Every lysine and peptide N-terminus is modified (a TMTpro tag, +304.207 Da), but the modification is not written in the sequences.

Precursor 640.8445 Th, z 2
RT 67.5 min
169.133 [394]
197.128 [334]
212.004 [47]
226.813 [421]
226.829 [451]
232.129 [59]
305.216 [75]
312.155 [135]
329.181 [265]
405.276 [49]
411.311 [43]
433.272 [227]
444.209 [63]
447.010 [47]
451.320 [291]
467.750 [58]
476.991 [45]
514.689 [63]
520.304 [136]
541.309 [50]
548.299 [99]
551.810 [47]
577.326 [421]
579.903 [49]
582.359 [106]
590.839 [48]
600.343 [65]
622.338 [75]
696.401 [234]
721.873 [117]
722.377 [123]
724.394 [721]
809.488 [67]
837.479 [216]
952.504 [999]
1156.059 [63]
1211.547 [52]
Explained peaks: 232.129 = y2+; 329.181 = y3+; 444.209 = y4+; 433.272 = b1+; 520.304 = b2+; 577.326 = b3+; 724.394 = b4+; 837.479 = b5+; 952.504 = b6+; 312.155 = y3-NH3+; 405.276 = a1+; 696.401 = a4+; 809.488 = a5+; 169.133 = PV-CO internal; 197.128 = PV internal; 305.216 = cleaved tag
Potential peptides:
1. QSGFLDPVN: very strong, 99%
Modified residues: only the fixed ones
Formula: C51[13C]7H90N12[15N]2O18
Calculated monoisotopic mass: 1279.6733 Da
Precursor error: +0.9 ppm
Explained intensity: 65%
Backbone bonds with an ion: 7 of 8
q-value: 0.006
Residues the ladder does not order: V8-N9

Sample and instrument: For digestion, trypsin was used. Spectrometer: Orbitrap Fusion Lumos.